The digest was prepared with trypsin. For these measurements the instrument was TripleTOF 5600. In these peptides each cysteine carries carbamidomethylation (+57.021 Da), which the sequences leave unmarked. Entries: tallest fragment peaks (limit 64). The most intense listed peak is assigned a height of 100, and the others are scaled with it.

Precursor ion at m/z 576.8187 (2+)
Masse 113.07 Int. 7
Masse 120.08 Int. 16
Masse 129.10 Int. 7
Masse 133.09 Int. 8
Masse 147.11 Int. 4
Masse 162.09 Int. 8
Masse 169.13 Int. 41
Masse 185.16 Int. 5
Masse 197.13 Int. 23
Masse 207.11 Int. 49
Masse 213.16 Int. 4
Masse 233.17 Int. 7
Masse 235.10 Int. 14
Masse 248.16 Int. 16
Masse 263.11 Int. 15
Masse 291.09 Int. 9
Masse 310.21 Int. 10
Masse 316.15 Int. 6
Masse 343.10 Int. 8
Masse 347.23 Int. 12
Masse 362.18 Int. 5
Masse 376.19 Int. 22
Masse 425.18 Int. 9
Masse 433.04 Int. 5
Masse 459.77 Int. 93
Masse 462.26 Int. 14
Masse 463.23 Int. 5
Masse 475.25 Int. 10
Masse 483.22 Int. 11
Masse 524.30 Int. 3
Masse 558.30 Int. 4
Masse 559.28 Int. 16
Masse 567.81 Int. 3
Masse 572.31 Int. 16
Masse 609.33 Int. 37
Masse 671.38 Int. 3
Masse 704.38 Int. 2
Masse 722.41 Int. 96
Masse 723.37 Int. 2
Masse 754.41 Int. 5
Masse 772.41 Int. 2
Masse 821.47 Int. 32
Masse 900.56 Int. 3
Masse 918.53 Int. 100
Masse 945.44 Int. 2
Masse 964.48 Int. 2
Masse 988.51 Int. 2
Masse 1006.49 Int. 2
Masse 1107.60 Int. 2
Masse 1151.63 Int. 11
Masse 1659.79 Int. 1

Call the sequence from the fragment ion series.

With a charge of 2+, the precursor at m/z 576.8187 amounts to 1151.623 Da as a neutral molecule.

y series, C-terminal residue first, counted from water plus a proton (19.018):
y1 147.11: +128.09 = K
y2 248.16: +101.05 = T
y3 347.23: +99.07 = V
y4 462.26: +115.03 = D
y5 609.33: +147.07 = F
y6 722.41: +113.08 = L/I
y7 821.47: +99.06 = V
y8 918.53: +97.06 = P
The whole peptide (MH+) lies 234.10 above the last y ion, matching a mass that would fit A + Y, or F + S, or H + P

These steps get as far as (234.10 Da)PVLFDVTK, leaving the gaps open. Leu and Ile weigh the same, so both are written L.

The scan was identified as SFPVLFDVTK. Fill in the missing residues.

234.10 Da is SF, whose residues add up to 234.100.
Peptide mass: 1151.623 Da (calculated).

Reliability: 99%
Peak labels: 129.10: y1-H2O, 147.11: y1, 169.13: int(PV-CO), 197.13: int(PV), 207.11: a2, 248.16: y2, 310.21: int(PVL), 316.15: int(DVT), 347.23: y3, 376.19: int(LFD), 459.77: y8 2+, 462.26: y4, 475.25: int(VLFD), 524.30: y9-H2O 2+, 567.81: p-H2O 2+, 572.31: int(PVLFD), 609.33: y5, 671.38: int(PVLFDV), 722.41: y6, 821.47: y7, 918.53: y8, 988.51: b9-H2O